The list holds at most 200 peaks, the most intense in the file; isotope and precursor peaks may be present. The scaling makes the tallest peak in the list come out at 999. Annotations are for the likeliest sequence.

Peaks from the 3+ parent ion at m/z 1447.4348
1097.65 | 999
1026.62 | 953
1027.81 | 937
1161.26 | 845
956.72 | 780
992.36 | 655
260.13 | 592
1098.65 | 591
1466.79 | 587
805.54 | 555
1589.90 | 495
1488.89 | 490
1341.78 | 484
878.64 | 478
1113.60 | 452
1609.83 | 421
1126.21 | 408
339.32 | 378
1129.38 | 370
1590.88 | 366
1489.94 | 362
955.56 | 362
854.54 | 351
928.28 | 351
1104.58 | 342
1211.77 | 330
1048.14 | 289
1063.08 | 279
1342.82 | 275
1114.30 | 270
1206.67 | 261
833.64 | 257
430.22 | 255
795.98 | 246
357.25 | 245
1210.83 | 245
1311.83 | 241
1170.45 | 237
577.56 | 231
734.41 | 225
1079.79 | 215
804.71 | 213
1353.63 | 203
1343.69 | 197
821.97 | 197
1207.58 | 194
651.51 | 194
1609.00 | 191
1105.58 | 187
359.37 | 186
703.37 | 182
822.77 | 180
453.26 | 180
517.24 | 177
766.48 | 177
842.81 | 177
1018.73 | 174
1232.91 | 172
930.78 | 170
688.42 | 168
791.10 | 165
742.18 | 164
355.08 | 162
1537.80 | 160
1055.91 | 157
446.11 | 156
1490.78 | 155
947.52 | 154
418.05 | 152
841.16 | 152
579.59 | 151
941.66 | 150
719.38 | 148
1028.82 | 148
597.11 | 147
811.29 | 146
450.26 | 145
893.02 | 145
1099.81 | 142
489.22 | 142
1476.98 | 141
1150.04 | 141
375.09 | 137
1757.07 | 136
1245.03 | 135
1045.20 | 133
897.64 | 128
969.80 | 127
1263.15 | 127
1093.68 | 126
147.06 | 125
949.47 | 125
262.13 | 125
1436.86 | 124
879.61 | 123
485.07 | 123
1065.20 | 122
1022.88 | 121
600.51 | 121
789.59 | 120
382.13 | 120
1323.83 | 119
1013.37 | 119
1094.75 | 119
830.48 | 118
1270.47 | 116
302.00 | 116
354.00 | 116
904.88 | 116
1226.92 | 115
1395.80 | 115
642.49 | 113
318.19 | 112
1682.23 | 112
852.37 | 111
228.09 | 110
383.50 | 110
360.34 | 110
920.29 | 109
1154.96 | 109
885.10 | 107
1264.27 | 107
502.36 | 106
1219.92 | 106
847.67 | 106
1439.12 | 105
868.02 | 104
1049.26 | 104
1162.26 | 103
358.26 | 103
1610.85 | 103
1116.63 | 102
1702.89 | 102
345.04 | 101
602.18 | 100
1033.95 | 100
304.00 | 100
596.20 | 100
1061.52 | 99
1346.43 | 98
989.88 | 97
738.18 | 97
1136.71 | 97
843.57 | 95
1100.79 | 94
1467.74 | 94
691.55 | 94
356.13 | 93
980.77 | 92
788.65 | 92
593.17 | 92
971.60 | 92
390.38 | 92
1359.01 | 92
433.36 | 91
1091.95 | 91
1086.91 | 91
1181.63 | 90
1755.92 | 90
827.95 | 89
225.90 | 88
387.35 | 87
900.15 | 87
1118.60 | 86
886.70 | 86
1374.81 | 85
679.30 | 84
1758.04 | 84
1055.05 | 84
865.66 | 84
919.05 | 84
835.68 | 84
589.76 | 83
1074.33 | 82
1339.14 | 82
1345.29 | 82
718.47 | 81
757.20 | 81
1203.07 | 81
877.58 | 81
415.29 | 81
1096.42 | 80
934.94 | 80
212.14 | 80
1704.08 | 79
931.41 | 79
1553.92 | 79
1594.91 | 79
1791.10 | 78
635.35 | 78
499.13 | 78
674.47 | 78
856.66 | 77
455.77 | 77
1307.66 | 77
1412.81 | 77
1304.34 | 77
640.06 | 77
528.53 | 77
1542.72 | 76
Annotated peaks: 260.13 is y2, 359.37 is y3, 691.55 is y6, 854.54 is y7, 955.56 is y8, 1026.62 is y9, 1097.65 is y10, 1341.78 is y12, 1488.89 is y13, 1589.90 is y14, 1702.89 is y15, 1129.38 is y32+++, 1211.77 is y34+++, 1206.67 is b10, 1353.63 is b11, 1466.79 is b12, 1537.80 is b13, 1755.92 is b15, 878.64 is b15++, 928.28 is b16++, 956.72 is b17++, 992.36 is b18++, 1063.08 is b20++, 1113.60 is b21++, 1219.92 is b23++, 1263.15 is b24++, 674.47 is y6-NH3, 1104.58 is b21-H2O++, 1161.26 is b22-H2O++, 1210.83 is y11 or b23-H2O++, 1098.65 is y10 13C, 1207.58 is b10 13C, 1342.82 is y12 13C, 1467.74 is b12 13C, 1489.94 is y13 13C, 1590.88 is y14 13C, 1704.08 is y15 13C
Best hit: TAEFQMTFHLFIAAFVGAAATLVSLLTFMIAATYNFAVLK
ID confidence: secure, 99%
Intensity explained: 38%
Cleavages seen: 25 of 39
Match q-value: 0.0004
Order not fixed by the main ion series: T1-M6, T7-F8, H9-L10, A14-F15, L22-V23, M29-I30, N35-A37, L39-K40

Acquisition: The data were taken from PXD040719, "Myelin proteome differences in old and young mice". Species sampled: Mus musculus. Conditions of this sample: strain: C57BL/6J; material: sciatic nerve myelin fraction (pooled nerves); extract: myelin isolated by sucrose gradient ultracentrifugation. Proteins were subjected to digestion with trypsin. Data were collected with HCD fragmentation on Orbitrap Fusion Lumos. Expect fragment mass errors of up to 0.5 m/z.